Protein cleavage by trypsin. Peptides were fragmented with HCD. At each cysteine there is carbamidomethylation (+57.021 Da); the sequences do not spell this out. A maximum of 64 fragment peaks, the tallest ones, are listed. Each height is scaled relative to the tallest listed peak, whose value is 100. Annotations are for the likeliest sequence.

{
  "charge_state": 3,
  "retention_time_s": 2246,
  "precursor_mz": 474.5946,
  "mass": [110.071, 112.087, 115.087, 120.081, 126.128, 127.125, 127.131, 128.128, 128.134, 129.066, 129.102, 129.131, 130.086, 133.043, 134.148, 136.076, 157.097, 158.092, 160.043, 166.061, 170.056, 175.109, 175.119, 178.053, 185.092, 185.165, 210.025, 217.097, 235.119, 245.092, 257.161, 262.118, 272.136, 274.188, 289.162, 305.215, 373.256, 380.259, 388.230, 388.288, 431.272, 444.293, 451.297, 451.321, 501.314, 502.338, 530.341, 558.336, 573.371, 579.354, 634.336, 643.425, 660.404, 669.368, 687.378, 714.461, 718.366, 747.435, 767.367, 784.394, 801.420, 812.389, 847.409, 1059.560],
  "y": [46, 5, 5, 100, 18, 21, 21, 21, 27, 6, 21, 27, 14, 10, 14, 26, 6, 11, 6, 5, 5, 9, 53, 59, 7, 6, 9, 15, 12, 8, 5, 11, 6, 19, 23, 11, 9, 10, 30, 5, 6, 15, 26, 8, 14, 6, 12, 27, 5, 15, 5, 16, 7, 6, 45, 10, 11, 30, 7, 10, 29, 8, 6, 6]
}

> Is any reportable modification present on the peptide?
No modifications to list.

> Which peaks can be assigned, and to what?
175.119 [y1], 289.162 [y3], 388.230 [y4], 501.314 [y5], 718.366 [y7], 847.409 [y8], 1059.560 [y10], 235.119 [b2], 158.092 [y1-NH3], 272.136 [y3-NH3], 558.336 [b5-NH3], 687.378 [b6-NH3], 110.071 [imm H], 112.087 [imm R-NH3], 133.043 [imm C(cam)]

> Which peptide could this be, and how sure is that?
PHKLVEGCLVGGR (99%)

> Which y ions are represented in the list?
y1, y3, y4, y5, y7, y8 and y10.

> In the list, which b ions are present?
b2.

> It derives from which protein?
NADH dehydrogenase [ubiquinone] flavoprotein 1, mitochondrial (Ndufv1, Q91YT0, Mus musculus), residues 135 to 147.

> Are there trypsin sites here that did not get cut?
1 (after K3).